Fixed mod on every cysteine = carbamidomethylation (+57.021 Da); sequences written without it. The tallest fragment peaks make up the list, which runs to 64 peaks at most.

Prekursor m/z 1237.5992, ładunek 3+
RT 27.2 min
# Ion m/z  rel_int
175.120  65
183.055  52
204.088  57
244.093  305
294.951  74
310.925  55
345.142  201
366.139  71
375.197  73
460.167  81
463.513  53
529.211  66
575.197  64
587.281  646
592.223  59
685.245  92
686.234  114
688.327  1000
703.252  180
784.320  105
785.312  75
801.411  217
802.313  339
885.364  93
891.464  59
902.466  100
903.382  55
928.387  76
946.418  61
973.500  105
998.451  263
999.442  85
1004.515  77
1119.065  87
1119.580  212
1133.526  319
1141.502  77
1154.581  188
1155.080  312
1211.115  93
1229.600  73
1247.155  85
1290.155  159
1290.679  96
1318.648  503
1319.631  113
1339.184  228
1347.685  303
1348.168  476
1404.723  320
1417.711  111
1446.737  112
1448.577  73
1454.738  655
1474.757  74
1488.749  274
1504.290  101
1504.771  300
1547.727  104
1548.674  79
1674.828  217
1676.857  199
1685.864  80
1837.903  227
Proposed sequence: DQTDDQVTIDSALATQ(deam)KYSVAVKCATITPDEARV (0.80); else DQTDDQVTIDSALATQKYSVAVKCATITPDEARV isolated at M+1 (0.10)
Either deamidation, or the instrument picked a heavier isotope.
Protein match: Isocitrate dehydrogenase [NADP], mitochondrial (IDH2, P48735) | Position in protein: 90-123 | Taxon: Homo sapiens
Assignments (best match):
1004.515,y18++
1119.580,y20++ +TQ(deam)
1155.080,y21++ +A
1247.155,y23++ +AL
1290.679,y24++ +S
1348.168,y25++ +D
1404.723,y26++ +I
1504.771,y28++ +VT
244.093,b2 +DQ
345.142,b3 +T
460.167,b4 +D
575.197,b5 +D
703.252,b6 +Q
802.313,b7 +V
903.382,b8 +T
1339.184,y25-H2O++
1446.737,y27-NH3++
1674.828,y31-H2O++
685.245,b6-H2O
686.234,b6-NH3
784.320,b7-H2O
885.364,b8-H2O
998.451,b9-H2O
999.442,b9-NH3

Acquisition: Derived from Homo sapiens. Sample details: run type: fraction series; strain: Jurkat; material: cell lysate; extract: ubiquitinated peptides (COFRADIC enrichment); method: Q Exactive. Fragmentation type: HCD.